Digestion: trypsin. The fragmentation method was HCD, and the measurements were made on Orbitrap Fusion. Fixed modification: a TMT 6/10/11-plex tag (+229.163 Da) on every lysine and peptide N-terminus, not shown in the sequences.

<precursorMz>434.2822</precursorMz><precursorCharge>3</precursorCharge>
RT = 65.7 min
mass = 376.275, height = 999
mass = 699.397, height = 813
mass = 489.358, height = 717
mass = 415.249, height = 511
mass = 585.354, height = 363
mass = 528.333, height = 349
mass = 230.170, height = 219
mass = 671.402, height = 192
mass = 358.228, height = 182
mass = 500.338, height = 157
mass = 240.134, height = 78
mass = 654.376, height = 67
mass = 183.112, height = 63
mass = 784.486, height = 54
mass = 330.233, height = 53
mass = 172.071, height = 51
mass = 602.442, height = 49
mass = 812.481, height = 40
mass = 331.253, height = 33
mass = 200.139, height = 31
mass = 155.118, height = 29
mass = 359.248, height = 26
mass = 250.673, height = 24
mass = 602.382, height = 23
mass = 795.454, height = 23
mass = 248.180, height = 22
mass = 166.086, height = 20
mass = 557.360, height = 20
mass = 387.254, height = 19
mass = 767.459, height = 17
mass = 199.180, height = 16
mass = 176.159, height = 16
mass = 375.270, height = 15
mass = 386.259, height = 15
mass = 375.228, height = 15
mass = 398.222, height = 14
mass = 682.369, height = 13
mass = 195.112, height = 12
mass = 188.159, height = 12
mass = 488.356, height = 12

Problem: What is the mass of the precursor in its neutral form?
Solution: Applying (m/z − 1.00728) × 3 yields 1299.825 Da.

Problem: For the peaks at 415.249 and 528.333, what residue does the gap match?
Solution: The gap equals 113.084 and corresponds to leucine or isoleucine (L/I), which has a residue mass of 113.084.

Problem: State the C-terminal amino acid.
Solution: Lysine, symbol K.

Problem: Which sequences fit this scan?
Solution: QGLGNIIK (confidence 99%)

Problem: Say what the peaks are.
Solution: 376.275: y(1), 489.358: y(2), 602.442: y(3), 387.254: y(5)++, 358.228: b(1), 415.249: b(2), 528.333: b(3), 585.354: b(4), 699.397: b(5), 812.481: b(6), 359.248: y(1)-NH3, 398.222: b(2)-NH3, 682.369: b(5)-NH3, 795.454: b(6)-NH3, 330.233: a(1), 500.338: a(3), 557.360: a(4), 671.402: a(5), 784.486: a(6), 172.071: int. GN, 230.170: whole tag